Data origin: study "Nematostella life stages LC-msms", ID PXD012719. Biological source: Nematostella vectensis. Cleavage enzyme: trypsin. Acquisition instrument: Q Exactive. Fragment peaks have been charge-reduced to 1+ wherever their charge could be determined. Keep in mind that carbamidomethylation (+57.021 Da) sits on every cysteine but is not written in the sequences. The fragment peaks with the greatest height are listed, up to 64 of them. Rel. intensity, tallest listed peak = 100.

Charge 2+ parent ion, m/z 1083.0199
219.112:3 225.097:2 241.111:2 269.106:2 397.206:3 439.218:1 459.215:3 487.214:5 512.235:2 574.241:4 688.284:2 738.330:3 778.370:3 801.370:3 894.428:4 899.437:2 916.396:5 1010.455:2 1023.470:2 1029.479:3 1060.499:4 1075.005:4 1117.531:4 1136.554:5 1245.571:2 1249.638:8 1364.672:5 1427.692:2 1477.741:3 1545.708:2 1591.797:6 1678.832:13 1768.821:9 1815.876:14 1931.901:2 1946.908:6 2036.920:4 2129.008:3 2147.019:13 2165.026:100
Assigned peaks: 397.206 = y3, 512.235 = y4, 738.330 = y6, 894.428 = y7, 1023.470 = y8, 1136.554 = y9, 1249.638 = y10, 1364.672 = y11, 1477.741 = y12, 1591.797 = y13, 1678.832 = y14, 1815.876 = y15, 1946.908 = y16, 219.112 = b2, 487.214 = b4, 574.241 = b5, 688.284 = b6, 801.370 = b7, 916.396 = b8, 1029.479 = b9, 1427.692 = b12, 1768.821 = b15, 1931.901 = b16, 899.437 = y15-H2O^2+, 459.215 = a4, 2165.026 = prec, 225.097 = internal HS, 241.111 = internal MH-CO, 269.106 = internal MH
Best hit: AFMHSNIDLLERPEDYSK (very strong, 99%)
Modified residues: none; Formula: C95H145N25O31S; Calculated mass: 2164.0259 Da; Precursor mass error: -0.3 ppm; Explained intensity: 84%; Cleavages seen: 14 of 17; Order taken from the database: A1-F2, P13-E14, S17-K18